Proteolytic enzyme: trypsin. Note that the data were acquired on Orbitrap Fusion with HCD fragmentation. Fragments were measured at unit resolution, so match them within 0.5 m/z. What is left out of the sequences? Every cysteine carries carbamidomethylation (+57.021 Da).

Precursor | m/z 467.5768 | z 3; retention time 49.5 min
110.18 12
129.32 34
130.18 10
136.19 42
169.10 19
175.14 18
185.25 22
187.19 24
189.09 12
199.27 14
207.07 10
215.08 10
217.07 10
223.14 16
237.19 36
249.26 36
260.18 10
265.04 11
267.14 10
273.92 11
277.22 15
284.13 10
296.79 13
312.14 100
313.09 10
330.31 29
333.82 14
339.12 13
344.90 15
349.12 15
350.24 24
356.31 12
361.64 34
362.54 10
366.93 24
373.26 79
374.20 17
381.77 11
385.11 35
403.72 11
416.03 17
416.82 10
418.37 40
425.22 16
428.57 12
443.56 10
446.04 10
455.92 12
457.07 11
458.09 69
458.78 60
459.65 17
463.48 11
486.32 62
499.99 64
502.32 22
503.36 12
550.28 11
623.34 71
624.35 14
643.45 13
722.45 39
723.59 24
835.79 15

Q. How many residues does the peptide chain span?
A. Residues: 12.

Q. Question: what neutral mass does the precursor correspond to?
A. Mass (neutral) 1399.709 Da, computed as (m/z − 1.00728) × 3.

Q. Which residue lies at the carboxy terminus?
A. R, that is, arginine.

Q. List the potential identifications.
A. EGDTYIVHLPTR, 0.99

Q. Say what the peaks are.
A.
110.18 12 imm H
129.32 34 ?
130.18 10 ?
136.19 42 imm Y
169.10 19 b2-H2O
175.14 18 y1
185.25 22 ?
187.19 24 y3(2+) or b2
189.09 12 ?
199.27 14 ?
207.07 10 ?
215.08 10 ?
217.07 10 ?
223.14 16 ?
237.19 36 ?
249.26 36 ?
260.18 10 ?
265.04 11 ?
267.14 10 ?
273.92 11 ?
277.22 15 ?
284.13 10 b3-H2O
296.79 13 ?
312.14 100 ?
313.09 10 ?
330.31 29 ?
333.82 14 ?
339.12 13 ?
344.90 15 ?
349.12 15 ?
350.24 24 ?
356.31 12 ?
361.64 34 y6(2+)
362.54 10 ?
366.93 24 ?
373.26 79 y3
374.20 17 y3 13C
381.77 11 ?
385.11 35 b4-H2O
403.72 11 ?
416.03 17 ?
416.82 10 ?
418.37 40 y7(2+)
425.22 16 ?
428.57 12 ?
443.56 10 ?
446.04 10 ?
455.92 12 ?
457.07 11 ?
458.09 69 b8(2+)
458.78 60 ?
459.65 17 ?
463.48 11 ?
486.32 62 y4
499.99 64 y8(2+)
502.32 22 ?
503.36 12 ?
550.28 11 y9(2+)
623.34 71 y5
624.35 14 y5 13C
643.45 13 ?
722.45 39 y6
723.59 24 ?
835.79 15 ?

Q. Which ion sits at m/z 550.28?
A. The ion observed at m/z 550.28 is y9(2+). It represents the last 9 residues (TYIVHLPTR), charge 2+.